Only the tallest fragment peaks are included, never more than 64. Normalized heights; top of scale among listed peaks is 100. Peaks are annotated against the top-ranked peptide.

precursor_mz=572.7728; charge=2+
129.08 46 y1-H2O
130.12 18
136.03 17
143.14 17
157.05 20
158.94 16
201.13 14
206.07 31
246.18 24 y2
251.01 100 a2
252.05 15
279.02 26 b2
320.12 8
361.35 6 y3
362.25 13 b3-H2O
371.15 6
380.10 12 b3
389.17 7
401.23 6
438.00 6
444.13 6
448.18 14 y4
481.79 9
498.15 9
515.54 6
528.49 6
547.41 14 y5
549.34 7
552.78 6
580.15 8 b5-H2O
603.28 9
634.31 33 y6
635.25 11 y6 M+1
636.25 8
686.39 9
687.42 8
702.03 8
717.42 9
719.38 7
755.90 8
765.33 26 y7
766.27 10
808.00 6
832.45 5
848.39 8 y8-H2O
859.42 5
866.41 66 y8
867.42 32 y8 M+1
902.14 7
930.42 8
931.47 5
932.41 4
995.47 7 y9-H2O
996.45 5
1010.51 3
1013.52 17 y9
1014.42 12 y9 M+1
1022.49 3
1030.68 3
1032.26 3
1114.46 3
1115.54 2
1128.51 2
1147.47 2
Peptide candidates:
#1 MFTMSVSDVK	secure
Mods: none; Formula: C49H81N11O16S2; Error: +0.5 ppm; Matched intensity: 56%; Bond coverage: 8 of 9; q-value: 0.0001; Source protein: Rho GTPase-activating protein 42 (Arhgap42, B2RQE8); Species: Mus musculus

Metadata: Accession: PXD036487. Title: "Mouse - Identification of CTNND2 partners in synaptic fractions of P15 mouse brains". Species: Mus musculus. Conditions of this sample: strain: Swiss; material: brain synaptic membrane fraction; time: postnatal day 15. Proteolytic enzyme: trypsin. Acquisition details: instrument Orbitrap Fusion, fragmentation HCD. MS2 resolution: low (0.5 m/z tolerance).